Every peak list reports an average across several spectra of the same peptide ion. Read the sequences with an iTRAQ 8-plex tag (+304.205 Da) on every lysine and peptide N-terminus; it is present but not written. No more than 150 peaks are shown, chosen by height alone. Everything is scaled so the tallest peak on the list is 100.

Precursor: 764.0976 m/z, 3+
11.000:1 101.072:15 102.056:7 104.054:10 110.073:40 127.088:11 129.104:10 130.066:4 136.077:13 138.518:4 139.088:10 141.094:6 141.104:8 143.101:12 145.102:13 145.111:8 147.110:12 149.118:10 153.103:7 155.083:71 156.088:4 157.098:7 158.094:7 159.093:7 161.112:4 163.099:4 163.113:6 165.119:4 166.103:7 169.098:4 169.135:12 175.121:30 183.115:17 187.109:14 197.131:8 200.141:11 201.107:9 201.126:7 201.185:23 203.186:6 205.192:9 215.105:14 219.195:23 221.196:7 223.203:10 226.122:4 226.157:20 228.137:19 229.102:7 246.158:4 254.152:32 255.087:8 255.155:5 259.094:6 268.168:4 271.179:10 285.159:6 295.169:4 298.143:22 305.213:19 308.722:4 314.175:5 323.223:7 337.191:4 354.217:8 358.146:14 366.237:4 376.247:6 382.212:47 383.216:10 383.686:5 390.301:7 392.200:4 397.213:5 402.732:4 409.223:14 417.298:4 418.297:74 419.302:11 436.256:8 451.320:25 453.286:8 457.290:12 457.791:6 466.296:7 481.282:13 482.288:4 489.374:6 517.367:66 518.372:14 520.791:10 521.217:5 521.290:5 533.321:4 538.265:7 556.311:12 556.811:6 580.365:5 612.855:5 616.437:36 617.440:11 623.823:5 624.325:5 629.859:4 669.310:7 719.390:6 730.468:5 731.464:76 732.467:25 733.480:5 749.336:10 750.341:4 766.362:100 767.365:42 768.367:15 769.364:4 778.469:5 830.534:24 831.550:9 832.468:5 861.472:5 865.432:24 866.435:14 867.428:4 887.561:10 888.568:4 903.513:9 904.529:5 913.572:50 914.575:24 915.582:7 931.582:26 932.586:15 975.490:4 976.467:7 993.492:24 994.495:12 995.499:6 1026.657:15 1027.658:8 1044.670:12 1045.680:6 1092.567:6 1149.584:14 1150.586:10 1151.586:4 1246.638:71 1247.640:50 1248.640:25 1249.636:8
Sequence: LVVDVTLPGVQVPMEYAR (prob. 99%)
Formula: C97[13C]7H172N25[15N]O29S
Theoretical neutral mass: 2289.2709 Da
Explained intensity: 74%
Source protein: Stringent starvation protein B (sspB, P0AFZ3)
Location: 30-47
Organism: Escherichia coli
Fragment ions:
ion	m/z
y1	175.121
y2	246.158
y3	409.223
y4	538.265
y5	669.310
y6	766.362
y6^2	383.686
y7	865.432
y8	993.492
y9	1092.567
y10	1149.584
y11	1246.638
y11^2	623.823
b1	418.297
b2	517.367
b3	616.437
b4	731.464
b5	830.534
b6	931.582
b7	1044.670
y1-NH3	158.094
y3-NH3	392.200
y6-NH3	749.336
y8-H2O	975.490
y8-NH3	976.467
b6-H2O	913.572
b7-H2O	1026.657
a1	390.301
a2	489.374
internal-PG-CO	127.088
internal-GV-CO	129.104
internal-PG	155.083
internal-GV	157.098
internal-VP-CO	169.135
internal-VT-H2O	183.115
internal-VD-CO	187.109
internal-VP	197.131
internal-VQ-CO	200.141
internal-PM-CO	201.107
internal-VT	201.126
internal-VD	215.105
internal-VQ	228.137
internal-PM	229.102
internal-PGV	254.152
internal-LPG	268.168
internal-GVQ	285.159
internal-VVD	314.175
internal-PME	358.146
internal-PGVQ	382.212
internal-PGVQV	481.282
internal-PMEY	521.217
Q immonium	101.072
E immonium	102.056
M immonium	104.054
Y immonium	136.077
cleaved tag	305.213
internal-PG 13C	156.088
internal-PGV 13C	255.155
internal-PGVQ 13C	383.216
b1 13C	419.302
internal-PGVQV 13C	482.288
b2 13C	518.372
b3 13C	617.440
y11^2 13C	624.325
b4 13C	732.467
b4 13C2	733.480
y6-NH3 13C	750.341
y6 13C	767.365
y6 13C2	768.367
y6 13C3	769.364
b5 13C	831.550
y7 13C	866.435
y7 13C2	867.428
b6-H2O 13C	914.575
b6-H2O 13C2	915.582
b6 13C	932.586
y8 13C	994.495
y8 13C2	995.499
b7-H2O 13C	1027.658
b7 13C	1045.680
y10 13C	1150.586
y10 13C2	1151.586
y11 13C	1247.640
y11 13C2	1248.640
y11 13C3	1249.636

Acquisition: Organism(s): Escherichia coli. Note that fragmentation was by HCD.